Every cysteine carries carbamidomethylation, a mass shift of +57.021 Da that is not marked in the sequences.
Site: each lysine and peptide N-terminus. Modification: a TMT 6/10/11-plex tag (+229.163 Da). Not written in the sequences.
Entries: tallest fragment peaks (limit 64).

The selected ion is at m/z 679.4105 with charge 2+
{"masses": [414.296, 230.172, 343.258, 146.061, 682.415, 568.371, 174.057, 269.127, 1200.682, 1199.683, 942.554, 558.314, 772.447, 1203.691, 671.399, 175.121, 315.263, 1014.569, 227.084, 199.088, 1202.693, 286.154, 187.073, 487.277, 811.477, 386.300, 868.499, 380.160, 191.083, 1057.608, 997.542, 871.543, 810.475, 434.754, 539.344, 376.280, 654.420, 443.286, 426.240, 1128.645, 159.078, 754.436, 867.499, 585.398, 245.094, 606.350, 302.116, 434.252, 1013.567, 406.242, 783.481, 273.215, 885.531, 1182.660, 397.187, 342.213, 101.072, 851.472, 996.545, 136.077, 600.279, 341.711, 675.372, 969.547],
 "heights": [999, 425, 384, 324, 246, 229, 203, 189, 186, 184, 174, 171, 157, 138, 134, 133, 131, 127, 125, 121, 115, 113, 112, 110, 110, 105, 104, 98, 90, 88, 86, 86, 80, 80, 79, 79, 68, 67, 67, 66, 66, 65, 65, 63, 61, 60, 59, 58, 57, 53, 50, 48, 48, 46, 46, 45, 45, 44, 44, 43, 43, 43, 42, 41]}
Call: AGEAITLGIQR (prob. 99%)
Mods: only the fixed ones; Chemical formula: C56[13C]4H105N16[15N]O18; Calculated monoisotopic mass: 1356.7928 Da; Intensity explained: 24%; Bonds covered: 8 of 10; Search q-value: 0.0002; Protein match: Glycerate kinase (Dhaf_3291, B8G2F9); Taxon: Desulfitobacterium hafniense; Stretches of unproven order: G2-E3, I9-Q10
Explained peaks: 175.121 [y1+ +R], 871.543 [y8+], 1057.608 [y10+ +GE], 487.277 [b3+ +AGE], 558.314 [b4+ +A], 671.399 [b5+ +I], 772.447 [b6+ +T], 885.531 [b7+ +L], 942.554 [b8+ +G], 286.154 [y2-NH3+], 783.481 [y7-NH3+], 754.436 [b6-H2O+], 273.215 [a1+], 101.072 [imm. Q], 230.172 [intact tag]

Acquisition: The origin of the sample is Desulfitobacterium hafniense DCB-2. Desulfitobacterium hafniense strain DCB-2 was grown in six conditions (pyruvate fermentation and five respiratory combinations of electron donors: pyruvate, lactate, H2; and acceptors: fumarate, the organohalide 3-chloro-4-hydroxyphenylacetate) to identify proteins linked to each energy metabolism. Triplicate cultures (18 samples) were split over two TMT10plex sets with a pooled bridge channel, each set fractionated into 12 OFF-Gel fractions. Sample conditions: strain: DCB-2; material: cells; extract: OFF-Gel peptide fraction; fraction: 07. Digested with trypsin. The measurements used Orbitrap Fusion Lumos as the mass spectrometer and HCD for fragmentation.